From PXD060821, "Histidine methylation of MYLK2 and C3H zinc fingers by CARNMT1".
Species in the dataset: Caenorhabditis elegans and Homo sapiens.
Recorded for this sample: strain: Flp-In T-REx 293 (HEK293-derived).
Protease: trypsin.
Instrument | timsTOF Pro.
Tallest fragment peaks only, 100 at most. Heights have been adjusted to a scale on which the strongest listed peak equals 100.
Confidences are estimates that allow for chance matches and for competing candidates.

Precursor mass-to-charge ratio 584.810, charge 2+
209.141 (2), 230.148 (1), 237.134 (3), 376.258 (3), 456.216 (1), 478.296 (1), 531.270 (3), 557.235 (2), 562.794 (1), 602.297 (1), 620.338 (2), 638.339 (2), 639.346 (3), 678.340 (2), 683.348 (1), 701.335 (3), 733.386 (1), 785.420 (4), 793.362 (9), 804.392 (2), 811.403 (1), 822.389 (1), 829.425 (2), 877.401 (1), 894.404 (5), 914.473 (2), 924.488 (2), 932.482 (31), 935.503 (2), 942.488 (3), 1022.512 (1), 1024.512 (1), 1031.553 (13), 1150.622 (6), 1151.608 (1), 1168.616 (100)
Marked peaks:
- 376.258: y3 +TKK
- 638.339: y5 +FD
- 785.420: y6 +F
- 932.482: y7 +F
- 1031.553: y8 +V
- 237.134: b2 +HV
- 531.270: b4 +FF
- 678.340: b5 +F
- 793.362: b6 +D
- 894.404: b7 +T
- 1022.512: b8 +K
- 620.338: y5-H2O
- 914.473: y7-H2O
- 209.141: a2
- 1168.616: prec
- 557.235: internal-FFFD
Plausible peptides:
1. HVFFFDTKK 99%
Modified residues: none | Elemental formula: C58H81N13O13 | Intensity explained: 83% | Cleavages seen: 8 of 8 | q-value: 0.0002 | Protein's organism: Homo sapiens | Measured neutral mass: 1167.605 Da | Order not fixed by the main ion series: none